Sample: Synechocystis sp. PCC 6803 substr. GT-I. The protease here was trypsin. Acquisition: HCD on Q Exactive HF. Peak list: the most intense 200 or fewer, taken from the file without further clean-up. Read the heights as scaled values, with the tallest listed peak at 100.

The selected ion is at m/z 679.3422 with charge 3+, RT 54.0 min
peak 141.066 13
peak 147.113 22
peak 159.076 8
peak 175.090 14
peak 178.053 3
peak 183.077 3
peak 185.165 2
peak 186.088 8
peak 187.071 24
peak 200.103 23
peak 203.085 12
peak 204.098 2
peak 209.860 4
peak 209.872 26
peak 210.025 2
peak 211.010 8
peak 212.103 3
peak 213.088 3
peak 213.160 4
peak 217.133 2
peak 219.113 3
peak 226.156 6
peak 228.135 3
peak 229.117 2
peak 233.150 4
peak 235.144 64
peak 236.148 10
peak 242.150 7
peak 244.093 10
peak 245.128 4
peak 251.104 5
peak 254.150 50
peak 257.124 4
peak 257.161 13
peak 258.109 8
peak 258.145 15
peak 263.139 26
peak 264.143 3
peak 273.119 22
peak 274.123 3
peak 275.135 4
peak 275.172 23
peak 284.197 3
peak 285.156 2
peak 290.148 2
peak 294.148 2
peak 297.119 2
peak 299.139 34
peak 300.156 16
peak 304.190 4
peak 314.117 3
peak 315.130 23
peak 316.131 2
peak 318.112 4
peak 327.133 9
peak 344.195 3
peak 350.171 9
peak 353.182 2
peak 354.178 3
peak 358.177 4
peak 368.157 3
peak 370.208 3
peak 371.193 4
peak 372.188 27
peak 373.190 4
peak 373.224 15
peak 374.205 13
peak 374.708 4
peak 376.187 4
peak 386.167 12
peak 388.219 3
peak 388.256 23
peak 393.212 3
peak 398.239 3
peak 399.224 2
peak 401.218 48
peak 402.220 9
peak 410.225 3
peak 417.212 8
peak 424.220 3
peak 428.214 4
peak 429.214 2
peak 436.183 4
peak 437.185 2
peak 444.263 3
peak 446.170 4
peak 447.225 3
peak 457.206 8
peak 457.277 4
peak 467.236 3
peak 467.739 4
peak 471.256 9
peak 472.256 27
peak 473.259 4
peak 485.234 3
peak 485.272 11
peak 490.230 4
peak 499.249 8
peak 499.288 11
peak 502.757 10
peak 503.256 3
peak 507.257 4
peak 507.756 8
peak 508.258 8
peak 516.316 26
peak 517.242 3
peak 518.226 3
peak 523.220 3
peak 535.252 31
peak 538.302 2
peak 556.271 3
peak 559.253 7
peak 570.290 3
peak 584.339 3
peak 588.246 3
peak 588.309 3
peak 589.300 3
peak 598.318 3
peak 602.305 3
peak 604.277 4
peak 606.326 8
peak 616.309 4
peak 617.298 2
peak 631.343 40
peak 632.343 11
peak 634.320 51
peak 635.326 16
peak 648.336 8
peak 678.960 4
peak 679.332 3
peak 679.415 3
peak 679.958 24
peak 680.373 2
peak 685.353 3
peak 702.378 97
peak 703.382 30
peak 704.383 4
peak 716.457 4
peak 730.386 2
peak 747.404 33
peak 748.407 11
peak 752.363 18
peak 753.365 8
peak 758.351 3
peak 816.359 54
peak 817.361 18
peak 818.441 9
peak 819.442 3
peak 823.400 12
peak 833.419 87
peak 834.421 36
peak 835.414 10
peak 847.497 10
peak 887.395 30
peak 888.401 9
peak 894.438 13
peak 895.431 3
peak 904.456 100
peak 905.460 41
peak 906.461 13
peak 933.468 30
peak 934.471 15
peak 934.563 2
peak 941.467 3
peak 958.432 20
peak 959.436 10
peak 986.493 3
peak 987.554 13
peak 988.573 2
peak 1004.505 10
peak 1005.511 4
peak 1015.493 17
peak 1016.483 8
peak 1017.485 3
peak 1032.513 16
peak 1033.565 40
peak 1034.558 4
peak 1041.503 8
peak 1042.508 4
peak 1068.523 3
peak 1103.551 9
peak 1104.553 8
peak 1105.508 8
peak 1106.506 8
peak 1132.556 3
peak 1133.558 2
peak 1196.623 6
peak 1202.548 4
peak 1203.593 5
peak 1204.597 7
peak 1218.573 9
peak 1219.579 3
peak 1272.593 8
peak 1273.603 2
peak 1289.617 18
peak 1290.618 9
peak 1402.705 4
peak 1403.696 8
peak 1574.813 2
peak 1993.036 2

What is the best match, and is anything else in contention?
VYSGQVIAN[Deamidated]AQAMADQLQK
Estimated confidence: 0.99
Could also be: n/a

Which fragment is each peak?
904.456 (y8) | 702.378 (y6) | 833.419 (y7) | 235.144 (a2) | 634.320 (b6) | 905.460 (y8 isotope) | 631.343 (y5) | 834.421 (y7 isotope) | 747.404 (b7) | 535.252 (b5) | 703.382 (y6 isotope) | 933.468 (b9) | 372.188 (internal-SGQV) | 516.316 (y4) | 263.139 (b2) | 187.071 (internal-AN[Deamidated]) | 275.172 (y2) | 388.256 (y3) | 200.103 (internal-AQ) | 315.130 (internal-N[Deamidated]AQ) | 273.119 (internal-SGQ) | 147.113 (y1) | 1289.617 (y12) | 1015.493 (y9-NH3) | 635.326 (b6 isotope) | 1032.513 (y9) | 300.156 (internal-IAN[Deamidated]) | 258.145 (y2-NH3) | 934.471 (b9 isotope) | 175.090 (internal-AM-CO) | 906.461 (y8 2nd isotope) | 257.161 (y2-H2O) | 203.085 (internal-AM) | 386.167 (internal-AN[Deamidated]AQ) | 499.288 (y4-NH3) | 748.407 (b7 isotope) | 632.343 (y5 isotope) | 236.148 (a2 isotope) | 244.093 (internal-DQ) | 1004.505 (b10) | 1218.573 (y11) | 818.441 (b8) | 350.171 (b3) | 1290.618 (y12 isotope) | 1103.551 (y10) | 258.109 (internal-AN[Deamidated]A) | 1272.593 (y12-NH3) | 508.258 (y9-H2O^2 isotope) | 159.076 (internal-AN[Deamidated]-CO) | 507.756 (y9-H2O^2) | 606.326 (a6) | 1104.553 (y10 isotope) | 417.212 (y7^2) | 186.088 (internal-GQ) | 242.150 (internal-QL) | 251.104 (internal-YS) | 1203.593 (b12) | 371.193 (internal-IAN[Deamidated]A) | 373.190 (internal-SGQV isotope) | 616.309 (b6-H2O) | 446.170 (internal-MADQ) | 704.383 (y6 2nd isotope) | 428.214 (internal-ADQL) | 436.183 (internal-YSGQ) | 507.257 (a5) | 1402.705 (y13) | 245.128 (b2-H2O) | 213.160 (internal-VI) | 318.112 (internal-MAD) | 1005.511 (b10 isotope) | 1132.556 (b11) | 485.234 (internal-DQLQ) | 1219.579 (y11 isotope) | 264.143 (b2 isotope) | 685.353 (y6-NH3) | 274.123 (internal-AMA) | 517.242 (b5-H2O) | 819.442 (b8 isotope) | 986.493 (b10-H2O) | 370.208 (internal-QLQ) | 398.239 (internal-GQVI) | 228.135 (internal-QV) | 284.197 (internal-VIA) | 518.226 (b5-NH3) | 1133.558 (b11 isotope) | 437.185 (internal-YSGQ isotope) | 285.156 (internal-GQV) | 316.131 (internal-N[Deamidated]AQ isotope) | 617.298 (b6-NH3) | 185.165 (internal-VI-CO) | 1273.603 (y12-NH3 isotope) | 399.224 (internal-VIAN[Deamidated]) | 429.214 (internal-ADQL isotope)

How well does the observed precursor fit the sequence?
Calculated m/z 679.3421 implies an error of +0.2 ppm.

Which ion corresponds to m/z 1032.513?
Ion: y9. m/z: 1032.513. Corresponds to the last 9 residues (QAMADQLQK), charge 1+.

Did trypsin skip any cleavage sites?
None present.